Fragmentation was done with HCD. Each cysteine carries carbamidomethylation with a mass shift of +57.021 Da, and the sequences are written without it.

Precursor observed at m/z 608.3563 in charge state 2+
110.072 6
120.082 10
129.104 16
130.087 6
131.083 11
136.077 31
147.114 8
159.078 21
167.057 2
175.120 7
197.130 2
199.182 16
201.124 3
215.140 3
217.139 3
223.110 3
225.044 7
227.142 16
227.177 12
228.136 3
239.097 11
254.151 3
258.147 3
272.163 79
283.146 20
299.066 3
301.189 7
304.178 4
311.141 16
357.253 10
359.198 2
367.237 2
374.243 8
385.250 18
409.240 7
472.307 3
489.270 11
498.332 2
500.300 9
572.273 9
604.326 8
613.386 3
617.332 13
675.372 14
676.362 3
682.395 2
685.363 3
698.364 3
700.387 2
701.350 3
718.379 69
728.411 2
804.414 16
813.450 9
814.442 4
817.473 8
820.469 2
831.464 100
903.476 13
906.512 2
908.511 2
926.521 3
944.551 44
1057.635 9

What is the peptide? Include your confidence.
{"SALILTQDNLK": "confident"}

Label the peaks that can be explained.
129.104 = y1-H2O+, 130.087 = y1-NH3+, 131.083 = a2+, 147.114 = y1+, 159.078 = b2+, 197.130 = int LT-H2O, 199.182 = int LI-CO, 215.140 = int LT, 227.177 = int LI, 228.136 = int NL, 254.151 = b3-H2O+, 272.163 = b3+, 357.253 = a4+, 367.237 = b4-H2O+, 374.243 = y3+, 385.250 = b4+, 489.270 = y4+, 498.332 = b5+, 617.332 = y5+, 701.350 = y6-NH3+, 718.379 = y6+, 813.450 = y7-H2O+, 814.442 = y7-NH3+, 831.464 = y7+, 944.551 = y8+, 1057.635 = y9+

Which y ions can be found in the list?
y1, y3, y4, y5, y6, y7, y8 and y9.

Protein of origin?
Phosphatidylinositol-3-phosphate phosphatase MTMR7 (MTMR7, Q9Y216), residues 601 to 611.

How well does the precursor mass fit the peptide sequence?
m/z (calc) = 608.3508; error = +9.0 ppm.